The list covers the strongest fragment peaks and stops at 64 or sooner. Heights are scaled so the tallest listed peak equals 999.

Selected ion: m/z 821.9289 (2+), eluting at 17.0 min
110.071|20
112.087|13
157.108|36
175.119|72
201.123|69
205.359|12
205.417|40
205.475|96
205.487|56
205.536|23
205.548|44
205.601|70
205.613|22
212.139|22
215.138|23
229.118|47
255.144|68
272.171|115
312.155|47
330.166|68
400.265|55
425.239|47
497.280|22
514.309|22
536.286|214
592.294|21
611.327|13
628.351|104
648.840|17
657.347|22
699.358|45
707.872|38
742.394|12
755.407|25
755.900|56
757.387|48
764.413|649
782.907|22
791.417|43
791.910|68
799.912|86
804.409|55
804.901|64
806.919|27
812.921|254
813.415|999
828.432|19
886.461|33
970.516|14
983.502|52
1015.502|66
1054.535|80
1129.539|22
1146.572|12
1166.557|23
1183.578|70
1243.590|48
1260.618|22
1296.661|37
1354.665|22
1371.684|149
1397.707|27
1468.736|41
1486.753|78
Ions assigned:
  175.119 y1
  272.171 y2
  400.265 y3
  514.309 y4
  628.351 y5
  757.387 y6
  536.286 y9++
  657.347 y11++
  707.872 y12++
  764.413 y13++
  229.118 b2
  330.166 b3
  886.461 b8
  1015.502 b9
  1129.539 b10
  1243.590 b11
  1371.684 b12
  1468.736 b13
  157.108 y1-H2O
  255.144 y2-NH3
  497.280 y4-NH3
  611.327 y5-NH3
  983.502 y8-NH3
  1054.535 y9-NH3
  1183.578 y10-NH3
  592.294 y10-NH3++
  1296.661 y11-NH3
  648.840 y11-NH3++
  1397.707 y12-NH3
  699.358 y12-NH3++
  755.407 y13-H2O++
  755.900 y13-NH3++
  312.155 b3-H2O
  425.239 b4-H2O
  1354.665 b12-NH3
  201.123 a2
  812.921 p-H2O++
  813.415 p-NH3++
  215.138 internal IT
  112.087 imm. R-NH3
Interpretation: DITLEASRENNKPR
Assignment confidence: 0.99
Mods: none
Calculated monoisotopic mass: 1641.8434 Da
Precursor error: -0.1 ppm
Matched intensity: 80%
Bonds covered: 10 of 13
Protein: Serine/threonine-protein phosphatase 2A 55 kDa regulatory subunit B alpha isoform (PPP2R2A, P63151)
Taxon: Homo sapiens

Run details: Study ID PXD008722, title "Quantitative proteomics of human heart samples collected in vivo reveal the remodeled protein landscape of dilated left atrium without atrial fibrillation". Origin (species): Homo sapiens. Recorded for this sample: material: right atrium biopsy; clinical group: mitral valve regurgitation; fraction: 4. Proteolysis was carried out with trypsin. Instrument used: Q Exactive. Fragmentation used: HCD.